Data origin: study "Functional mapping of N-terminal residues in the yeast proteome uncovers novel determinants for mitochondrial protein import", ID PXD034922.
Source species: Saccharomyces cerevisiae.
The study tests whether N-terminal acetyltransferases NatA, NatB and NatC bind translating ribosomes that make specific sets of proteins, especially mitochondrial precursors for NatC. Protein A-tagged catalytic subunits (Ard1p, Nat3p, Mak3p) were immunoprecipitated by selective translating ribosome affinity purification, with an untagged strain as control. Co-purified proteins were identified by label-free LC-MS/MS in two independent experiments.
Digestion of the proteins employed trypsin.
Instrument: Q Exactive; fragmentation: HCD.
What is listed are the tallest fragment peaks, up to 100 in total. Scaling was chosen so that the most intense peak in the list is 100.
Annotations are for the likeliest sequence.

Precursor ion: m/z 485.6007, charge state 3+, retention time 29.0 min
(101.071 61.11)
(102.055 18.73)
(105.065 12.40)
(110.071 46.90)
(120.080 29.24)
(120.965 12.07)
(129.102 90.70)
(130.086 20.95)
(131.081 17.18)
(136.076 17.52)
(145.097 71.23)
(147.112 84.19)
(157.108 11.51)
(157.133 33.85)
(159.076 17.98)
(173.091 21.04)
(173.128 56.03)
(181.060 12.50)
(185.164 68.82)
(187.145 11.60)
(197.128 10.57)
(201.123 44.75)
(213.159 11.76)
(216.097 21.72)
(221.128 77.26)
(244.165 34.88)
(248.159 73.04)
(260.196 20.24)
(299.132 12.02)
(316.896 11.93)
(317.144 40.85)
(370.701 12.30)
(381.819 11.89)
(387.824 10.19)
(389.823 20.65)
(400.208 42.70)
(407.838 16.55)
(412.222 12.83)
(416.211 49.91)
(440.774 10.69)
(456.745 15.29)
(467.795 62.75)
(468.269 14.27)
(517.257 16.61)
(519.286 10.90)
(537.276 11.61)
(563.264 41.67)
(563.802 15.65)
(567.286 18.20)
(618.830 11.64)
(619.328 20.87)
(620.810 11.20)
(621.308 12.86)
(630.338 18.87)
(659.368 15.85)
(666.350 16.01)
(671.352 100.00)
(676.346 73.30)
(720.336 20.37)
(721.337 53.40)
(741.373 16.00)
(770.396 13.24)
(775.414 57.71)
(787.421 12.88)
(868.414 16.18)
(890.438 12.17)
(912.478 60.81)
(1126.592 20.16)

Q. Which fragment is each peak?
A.
  147.112 y1 +K
  248.159 y2 +T
  563.264 y5 +GEE
  676.346 y6 +I
  775.414 y7 +V
  912.478 y8 +H
  456.745 y8^2
  1126.592 y10 +TL
  563.802 y10^2
  671.352 y12^2 +SQ
  201.123 b2 +IS
  129.102 y1-H2O
  130.086 y1-NH3
  618.830 y11-H2O^2
  619.328 y11-NH3^2
  412.222 b4-H2O
  173.128 a2
  299.132 int. SQT-H2O
  317.144 int. SQT
  101.071 Imm-Q
  102.055 Imm-E
  110.071 Imm-H

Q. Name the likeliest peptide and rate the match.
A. ISQTLHVIGEETK - 0.99

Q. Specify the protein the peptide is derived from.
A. Pre-tRNA-processing protein PTA1 (PTA1, Q01329), residues 319 to 331.

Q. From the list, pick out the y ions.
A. y1, y2, y5, y6, y7, y8, y10 and y12.

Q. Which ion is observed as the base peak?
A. For m/z 671.352, the assignment is y12^2: the last 12 residues (SQTLHVIGEETK), charge 2+.